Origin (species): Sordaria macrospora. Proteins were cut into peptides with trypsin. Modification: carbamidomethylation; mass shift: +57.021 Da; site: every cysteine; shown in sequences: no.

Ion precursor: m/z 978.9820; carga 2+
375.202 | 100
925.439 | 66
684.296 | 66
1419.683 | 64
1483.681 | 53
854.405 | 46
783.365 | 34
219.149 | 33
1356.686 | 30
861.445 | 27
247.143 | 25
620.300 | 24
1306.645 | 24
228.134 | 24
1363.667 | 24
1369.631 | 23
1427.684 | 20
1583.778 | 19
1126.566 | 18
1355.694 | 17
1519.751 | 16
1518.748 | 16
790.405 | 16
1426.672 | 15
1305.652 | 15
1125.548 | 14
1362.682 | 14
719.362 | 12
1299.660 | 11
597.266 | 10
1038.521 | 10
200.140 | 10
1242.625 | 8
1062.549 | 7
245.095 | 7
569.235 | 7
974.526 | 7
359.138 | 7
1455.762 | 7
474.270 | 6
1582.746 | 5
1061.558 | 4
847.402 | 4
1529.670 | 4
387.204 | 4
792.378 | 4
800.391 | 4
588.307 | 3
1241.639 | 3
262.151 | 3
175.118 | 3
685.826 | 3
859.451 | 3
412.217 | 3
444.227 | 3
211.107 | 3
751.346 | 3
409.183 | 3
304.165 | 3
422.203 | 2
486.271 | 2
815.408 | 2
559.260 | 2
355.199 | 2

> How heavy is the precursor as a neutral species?
Multiplying (m/z − 1.00728) by 2 gives a neutral mass of 1955.949 Da.

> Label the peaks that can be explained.
175.118: y1 | 262.151: y2 | 409.183: y3 | 597.266: y5 | 684.296: y6 | 783.365: y7 | 854.405: y8 | 925.439: y9 | 1038.521: y10 | 1125.548: y11 | 1369.631: y13 | 1426.672: y14 | 1483.681: y15 | 1582.746: y16 | 247.143: b2 | 375.202: b3 | 474.270: b4 | 588.307: b6 | 620.300: y6-CH4SO | 719.362: y7-CH4SO | 790.405: y8-CH4SO | 861.445: y9-CH4SO | 974.526: y10-CH4SO | 1061.558: y11-CH4SO | 1419.683: y15-CH4SO | 1518.748: y16-CH4SO | 847.402: y17-NH3++ | 219.149: a2 | 200.140: internal VQ-CO | 228.134: internal VQ | 245.095: internal PM[+15.9949] | 359.138: internal GGPM[+15.9949] | 1427.684: y14 M+1 | 1519.751: y16-CH4SO M+1

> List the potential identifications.
1) FVQVGGPM[+15.9949]SLAAVSSTM[+15.9949]SR, secure, 99%

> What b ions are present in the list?
b2, b3, b4 and b6.

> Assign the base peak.
m/z 375.202 = b3; the first 3 residues (FVQ), charge 1+.

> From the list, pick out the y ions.
y1, y2, y3, y5, y6, y7, y8, y9, y10, y11, y13, y14, y15 and y16.